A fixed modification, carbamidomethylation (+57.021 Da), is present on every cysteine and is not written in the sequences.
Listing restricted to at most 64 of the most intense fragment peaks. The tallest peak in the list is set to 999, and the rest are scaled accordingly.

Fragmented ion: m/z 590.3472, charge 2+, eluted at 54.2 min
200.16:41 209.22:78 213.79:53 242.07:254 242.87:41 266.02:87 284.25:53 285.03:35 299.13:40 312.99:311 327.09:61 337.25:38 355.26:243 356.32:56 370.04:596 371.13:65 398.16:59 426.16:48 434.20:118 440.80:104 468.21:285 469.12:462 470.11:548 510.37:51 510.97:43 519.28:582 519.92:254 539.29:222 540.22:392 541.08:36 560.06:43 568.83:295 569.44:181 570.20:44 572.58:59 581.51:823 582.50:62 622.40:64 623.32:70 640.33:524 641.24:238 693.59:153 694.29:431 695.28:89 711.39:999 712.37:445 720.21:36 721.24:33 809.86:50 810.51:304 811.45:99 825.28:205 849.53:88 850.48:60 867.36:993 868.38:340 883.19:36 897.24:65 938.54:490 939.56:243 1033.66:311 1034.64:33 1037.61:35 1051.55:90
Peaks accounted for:
  284.25 y2
  938.54 y8
  470.11 y8²⁺
  1051.55 y9
  242.07 b2
  1033.66 b9
  266.02 y2-H2O
  468.21 y4 or b4-NH3
  939.56 y8+i
Peptide call: KLDKNLPSHK (confident, 98%)
Formula: C52H90N16O15 | Calculated monoisotopic mass: 1178.6772 Da | Precursor mass error: +2.3 ppm | Backbone bonds with an ion: 4 of 9 | Source protein: Hormonally up-regulated neu tumor-associated kinase (Hunk, O88866) | Protein positions: 456-465 | Taxon: Mus musculus | Neutral mass: 1178.680 Da

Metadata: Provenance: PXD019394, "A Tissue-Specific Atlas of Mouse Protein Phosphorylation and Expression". Sample from Mus musculus. Tissue protein extracts separated by SDS-PAGE (65 µg), gel slices digested in-gel with trypsin; phosphopeptides enriched by SCX fractionation and IMAC; LC-MS/MS on LTQ-Velos-Orbitrap. Conditions of this sample: run type: fraction series; material: testis; extract: phosphopeptides, SCX-IMAC enrichment; fraction: 7. The peptides result from digestion with trypsin. Fragmentation: CID. MS2 resolution: low (0.5 m/z tolerance).